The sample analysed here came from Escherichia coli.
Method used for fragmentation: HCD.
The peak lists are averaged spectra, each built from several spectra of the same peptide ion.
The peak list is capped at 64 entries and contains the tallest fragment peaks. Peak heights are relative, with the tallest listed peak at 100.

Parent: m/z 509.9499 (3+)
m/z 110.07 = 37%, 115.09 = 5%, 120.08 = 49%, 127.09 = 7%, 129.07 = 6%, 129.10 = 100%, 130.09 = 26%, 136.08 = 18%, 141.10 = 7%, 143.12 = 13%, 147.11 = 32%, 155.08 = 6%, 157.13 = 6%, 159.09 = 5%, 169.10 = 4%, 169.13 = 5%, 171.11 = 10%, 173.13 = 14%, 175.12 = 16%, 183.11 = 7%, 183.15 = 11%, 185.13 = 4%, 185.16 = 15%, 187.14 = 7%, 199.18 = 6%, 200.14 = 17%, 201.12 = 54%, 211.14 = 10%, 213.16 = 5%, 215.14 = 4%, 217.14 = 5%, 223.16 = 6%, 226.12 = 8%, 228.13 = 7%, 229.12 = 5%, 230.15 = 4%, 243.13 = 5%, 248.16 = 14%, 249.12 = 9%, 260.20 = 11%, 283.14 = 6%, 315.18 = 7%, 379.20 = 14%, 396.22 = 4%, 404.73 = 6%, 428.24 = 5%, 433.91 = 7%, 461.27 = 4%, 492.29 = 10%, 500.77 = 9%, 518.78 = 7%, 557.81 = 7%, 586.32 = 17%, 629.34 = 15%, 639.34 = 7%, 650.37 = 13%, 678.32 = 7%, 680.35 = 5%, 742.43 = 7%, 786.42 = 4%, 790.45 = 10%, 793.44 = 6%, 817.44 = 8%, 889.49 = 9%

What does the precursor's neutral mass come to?
1526.828 Da = 3 × (m/z − 1.00728).

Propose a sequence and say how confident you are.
{"DLKGPQFLHIMTK": "secure, 99%"}

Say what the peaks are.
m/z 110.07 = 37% [H immonium], 115.09 = 5% [?], 120.08 = 49% [F immonium], 127.09 = 7% [internal-GP-CO], 129.07 = 6% [?], 129.10 = 100% [y1-H2O], 130.09 = 26% [y1-NH3], 136.08 = 18% [?], 141.10 = 7% [?], 143.12 = 13% [?], 147.11 = 32% [y1], 155.08 = 6% [internal-GP], 157.13 = 6% [?], 159.09 = 5% [?], 169.10 = 4% [?], 169.13 = 5% [?], 171.11 = 10% [?], 173.13 = 14% [?], 175.12 = 16% [?], 183.11 = 7% [?], 183.15 = 11% [?], 185.13 = 4% [?], 185.16 = 15% [?], 187.14 = 7% [?], 199.18 = 6% [?], 200.14 = 17% [?], 201.12 = 54% [a2], 211.14 = 10% [?], 213.16 = 5% [?], 215.14 = 4% [?], 217.14 = 5% [?], 223.16 = 6% [?], 226.12 = 8% [internal-PQ], 228.13 = 7% [?], 229.12 = 5% [b2], 230.15 = 4% [y2-H2O], 243.13 = 5% [?], 248.16 = 14% [y2], 249.12 = 9% [?], 260.20 = 11% [?], 283.14 = 6% [internal-GPQ], 315.18 = 7% [y5^2], 379.20 = 14% [y3], 396.22 = 4% [b4-H2O], 404.73 = 6% [?], 428.24 = 5% [?], 433.91 = 7% [y11^3], 461.27 = 4% [?], 492.29 = 10% [y4], 500.77 = 9% [y8-NH3^2], 518.78 = 7% [b9^2], 557.81 = 7% [y9^2], 586.32 = 17% [y10^2], 629.34 = 15% [y5], 639.34 = 7% [b6], 650.37 = 13% [y11^2], 678.32 = 7% [?], 680.35 = 5% [?], 742.43 = 7% [y6], 786.42 = 4% [b7], 790.45 = 10% [?], 793.44 = 6% [?], 817.44 = 8% [?], 889.49 = 9% [y7]